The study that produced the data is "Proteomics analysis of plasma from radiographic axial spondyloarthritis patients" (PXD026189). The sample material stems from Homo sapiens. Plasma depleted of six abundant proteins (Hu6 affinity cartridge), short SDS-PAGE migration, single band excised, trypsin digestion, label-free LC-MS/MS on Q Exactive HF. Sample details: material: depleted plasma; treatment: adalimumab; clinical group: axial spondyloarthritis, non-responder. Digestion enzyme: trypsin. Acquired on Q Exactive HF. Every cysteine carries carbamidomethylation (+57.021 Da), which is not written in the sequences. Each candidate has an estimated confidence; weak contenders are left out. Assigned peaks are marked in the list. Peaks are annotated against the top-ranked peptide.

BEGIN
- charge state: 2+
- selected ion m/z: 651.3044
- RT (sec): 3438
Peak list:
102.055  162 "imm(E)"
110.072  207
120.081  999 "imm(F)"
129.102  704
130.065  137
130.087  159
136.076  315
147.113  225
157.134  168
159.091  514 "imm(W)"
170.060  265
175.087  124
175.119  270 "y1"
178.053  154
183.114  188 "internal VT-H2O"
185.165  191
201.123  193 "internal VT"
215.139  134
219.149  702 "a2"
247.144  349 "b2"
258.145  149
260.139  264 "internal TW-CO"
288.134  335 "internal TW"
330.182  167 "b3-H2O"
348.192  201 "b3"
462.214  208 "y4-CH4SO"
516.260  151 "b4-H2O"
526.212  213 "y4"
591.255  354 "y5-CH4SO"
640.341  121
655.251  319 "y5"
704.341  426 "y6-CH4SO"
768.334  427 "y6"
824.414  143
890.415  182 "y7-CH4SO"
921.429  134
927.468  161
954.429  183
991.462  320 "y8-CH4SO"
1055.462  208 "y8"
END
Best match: FVTWIEGM[+15.9949]M[+15.9949]R - high, 99%
Modifications: oxidation on M8 and oxidation on M9 | Calculated monoisotopic mass: 1300.5944 Da | Precursor mass error: -0.1 ppm | Bonds covered: 6 of 9 | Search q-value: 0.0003 | Precursor neutral mass: 1300.594 Da